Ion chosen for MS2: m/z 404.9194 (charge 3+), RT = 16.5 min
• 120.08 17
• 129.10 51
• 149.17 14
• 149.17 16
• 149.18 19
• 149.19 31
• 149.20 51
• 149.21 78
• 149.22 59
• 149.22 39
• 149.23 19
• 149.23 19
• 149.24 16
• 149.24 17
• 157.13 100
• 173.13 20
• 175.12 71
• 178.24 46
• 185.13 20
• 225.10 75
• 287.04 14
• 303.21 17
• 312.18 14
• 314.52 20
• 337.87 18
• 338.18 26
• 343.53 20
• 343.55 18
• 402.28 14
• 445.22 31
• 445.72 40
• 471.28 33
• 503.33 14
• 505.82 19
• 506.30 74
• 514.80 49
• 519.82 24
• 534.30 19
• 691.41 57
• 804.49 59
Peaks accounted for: y1 +R (175.12), y2 +H (312.18), y8+++ (343.55), b2 +AL (185.13), b9++ (519.82), y8-NH3++ (506.30), a2 (157.13)
Sequences that fit:
* ALPRPIRPHR (prob. 0.90)
Chemical formula: C54H93N21O11; Matched intensity: 24%; Cleavages seen: 3 of 9; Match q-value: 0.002; Source protein: TBC1 domain family member 9B (TBC1D9B, Q66K14)

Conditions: In terms of species, the sample is from Homo sapiens. The sample: material: post mortem brain cortex. Peptides were produced with trypsin as the protease. Which instrument and fragmentation? Orbitrap Fusion Lumos and HCD.